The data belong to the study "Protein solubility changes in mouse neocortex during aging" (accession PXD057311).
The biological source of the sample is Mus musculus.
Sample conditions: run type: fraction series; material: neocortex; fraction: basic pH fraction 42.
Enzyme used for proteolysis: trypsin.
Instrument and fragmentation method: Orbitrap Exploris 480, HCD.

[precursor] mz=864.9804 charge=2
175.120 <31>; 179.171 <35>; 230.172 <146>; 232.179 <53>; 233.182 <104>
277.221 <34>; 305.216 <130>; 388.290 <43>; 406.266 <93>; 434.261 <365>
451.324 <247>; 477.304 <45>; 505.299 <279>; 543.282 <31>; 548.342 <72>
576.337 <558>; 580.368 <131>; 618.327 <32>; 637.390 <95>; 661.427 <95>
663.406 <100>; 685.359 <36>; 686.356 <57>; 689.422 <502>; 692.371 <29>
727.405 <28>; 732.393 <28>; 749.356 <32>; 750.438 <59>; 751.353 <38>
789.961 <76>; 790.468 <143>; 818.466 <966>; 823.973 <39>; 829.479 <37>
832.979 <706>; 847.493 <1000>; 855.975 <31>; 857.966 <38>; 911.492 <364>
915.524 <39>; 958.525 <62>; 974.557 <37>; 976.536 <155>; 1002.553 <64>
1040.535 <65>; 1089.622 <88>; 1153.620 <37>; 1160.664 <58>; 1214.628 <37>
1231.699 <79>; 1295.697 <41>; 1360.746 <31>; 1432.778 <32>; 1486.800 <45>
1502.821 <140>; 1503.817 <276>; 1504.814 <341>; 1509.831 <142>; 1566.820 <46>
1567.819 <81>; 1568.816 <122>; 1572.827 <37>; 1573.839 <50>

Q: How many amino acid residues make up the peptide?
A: 10 residues.

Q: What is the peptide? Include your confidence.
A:
1) (+304.21)-EAALEPSM(+15.99)EK(+304.21) | 99%

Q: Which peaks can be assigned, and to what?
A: y(5)-CH4SO 847.49 | b(5) 818.47 | precursor-CH4SO 2+ 832.98 | b(3) 576.34 | b(4) 689.42 | b(1) 434.26 | y(5) 911.49 | b(2) 505.30 | y(1) 451.32 | y(6)-CH4SO 976.54 | a(5) 790.47 | y(2) 580.37 | cleaved tag 305.22 | y(3)-CH4SO 663.41 | a(4) 661.43 | a(1) 406.27 | y(7)-CH4SO 1089.62 | y(9)-CH4SO 1231.70 | a(3) 548.34 | y(6) 1040.54 | b(7) 1002.55 | y(4)-CH4SO 750.44 | y(8)-CH4SO 1160.66 | a(2) 477.30 | y(9) 1295.70 | b(6) 915.52 | y(7) 1153.62 | a(7) 974.56 | b(9)-CH4SO 1214.63 | precursor-H2O 2+ 855.98 | y(3) 727.41